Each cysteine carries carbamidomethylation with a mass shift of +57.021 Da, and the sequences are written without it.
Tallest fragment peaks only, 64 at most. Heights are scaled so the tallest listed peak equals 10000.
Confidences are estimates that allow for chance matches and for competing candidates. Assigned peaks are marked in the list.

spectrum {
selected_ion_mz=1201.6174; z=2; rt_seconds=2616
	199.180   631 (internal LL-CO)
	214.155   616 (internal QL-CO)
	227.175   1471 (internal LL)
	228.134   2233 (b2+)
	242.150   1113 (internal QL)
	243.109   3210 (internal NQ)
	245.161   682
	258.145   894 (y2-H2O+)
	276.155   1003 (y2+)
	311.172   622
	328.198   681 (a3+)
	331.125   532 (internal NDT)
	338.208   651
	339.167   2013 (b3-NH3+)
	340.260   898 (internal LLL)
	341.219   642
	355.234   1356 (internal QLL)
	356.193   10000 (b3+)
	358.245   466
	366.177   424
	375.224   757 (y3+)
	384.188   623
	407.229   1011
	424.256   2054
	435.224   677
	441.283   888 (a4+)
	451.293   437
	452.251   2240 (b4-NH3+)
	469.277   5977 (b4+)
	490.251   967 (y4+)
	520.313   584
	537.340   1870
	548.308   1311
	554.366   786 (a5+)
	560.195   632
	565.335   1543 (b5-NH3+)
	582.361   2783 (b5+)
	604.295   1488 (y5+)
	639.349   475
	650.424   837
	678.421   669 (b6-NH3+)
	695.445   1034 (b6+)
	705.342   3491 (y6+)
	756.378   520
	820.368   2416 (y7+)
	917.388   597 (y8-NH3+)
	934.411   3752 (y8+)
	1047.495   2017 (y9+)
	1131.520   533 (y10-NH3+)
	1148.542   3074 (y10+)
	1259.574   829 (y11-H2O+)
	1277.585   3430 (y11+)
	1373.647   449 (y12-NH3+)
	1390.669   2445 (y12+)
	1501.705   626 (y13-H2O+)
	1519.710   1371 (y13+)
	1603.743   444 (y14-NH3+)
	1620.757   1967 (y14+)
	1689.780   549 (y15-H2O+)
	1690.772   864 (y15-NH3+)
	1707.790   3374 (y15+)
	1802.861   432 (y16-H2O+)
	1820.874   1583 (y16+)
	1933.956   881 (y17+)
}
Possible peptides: {"LNQLLLSTEIETLNDTNDVEK": "98%"}
Formula: C102H172N26O40
Calculated mass: 2401.2224 Da
Backbone bonds with an ion: 18 of 20
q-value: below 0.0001
From protein: Fibronectin, type III domain protein (Fjoh_2054, A5FI78)
Organism: Flavobacterium johnsoniae
Neutral mass: 2401.220 Da
Order not shown by the fragments: L1-N2, E20-K21

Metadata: Sample species: Flavobacterium johnsoniae UW101. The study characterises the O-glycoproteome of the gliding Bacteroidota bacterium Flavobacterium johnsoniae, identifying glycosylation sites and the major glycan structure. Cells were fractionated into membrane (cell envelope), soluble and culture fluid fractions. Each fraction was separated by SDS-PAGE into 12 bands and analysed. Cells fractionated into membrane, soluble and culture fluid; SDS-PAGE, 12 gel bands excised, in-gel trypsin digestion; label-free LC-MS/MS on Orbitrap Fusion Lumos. Recorded for this sample: strain: UW101; extract: SDS-PAGE gel bands, trypsin digest. Digestion was done with trypsin. MS instrument: Orbitrap Fusion Lumos.